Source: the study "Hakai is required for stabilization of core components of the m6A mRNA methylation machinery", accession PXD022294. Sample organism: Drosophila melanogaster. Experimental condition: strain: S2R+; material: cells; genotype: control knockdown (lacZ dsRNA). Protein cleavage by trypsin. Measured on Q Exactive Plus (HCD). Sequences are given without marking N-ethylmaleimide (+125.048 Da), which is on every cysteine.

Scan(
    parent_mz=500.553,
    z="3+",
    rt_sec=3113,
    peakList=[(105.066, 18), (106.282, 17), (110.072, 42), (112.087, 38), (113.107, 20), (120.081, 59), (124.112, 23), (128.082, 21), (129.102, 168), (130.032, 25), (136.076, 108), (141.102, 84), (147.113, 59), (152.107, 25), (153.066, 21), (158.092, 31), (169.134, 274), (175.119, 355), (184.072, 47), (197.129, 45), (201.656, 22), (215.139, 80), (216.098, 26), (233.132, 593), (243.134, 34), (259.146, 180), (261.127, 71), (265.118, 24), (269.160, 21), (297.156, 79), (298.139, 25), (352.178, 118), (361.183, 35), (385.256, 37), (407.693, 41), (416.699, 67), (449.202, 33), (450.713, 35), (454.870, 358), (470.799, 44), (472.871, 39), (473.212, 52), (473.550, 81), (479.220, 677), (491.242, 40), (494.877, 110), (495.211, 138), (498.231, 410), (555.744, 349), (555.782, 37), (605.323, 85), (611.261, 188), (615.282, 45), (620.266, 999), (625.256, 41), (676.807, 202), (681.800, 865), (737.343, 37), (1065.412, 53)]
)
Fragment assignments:
mz,ion
175.119,y1+ +R
361.183,y3+ +AD
259.146,y4++ +R
352.178,y6++ +AD
416.699,y7++ +E
498.231,y8++ +Y
555.744,y9++ +D
620.266,y10++ +E
676.807,y11++ +I
261.127,b2+ +M(ox)I
158.092,y1-NH3+
615.282,y5-NH3+
407.693,y7-H2O++
611.261,y10-H2O++
197.129,b2-CH4SO+
233.132,a2+
479.220,precursor-CH4SO+++
494.877,precursor-NH3+++
215.139,int IE-CO
243.134,int IE
112.087,imm R-NH3
136.076,imm Y
495.211,precursor-NH3+++ 13C
Best candidate: M(ox)IEDYEADRADR - 99%
Calculated mass: 1498.6358 Da
Share of listed intensity explained: 63%
Cleavages seen: 9 of 11
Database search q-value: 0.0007
Protein: Drosophila dodeca-satellite protein 1 (Dp1, Q9U982)
Protein positions: 1058-1069
Taxon: Drosophila melanogaster
Precursor neutral mass: 1498.637 Da
Residues the ladder does not order: A7-D8, A10-D11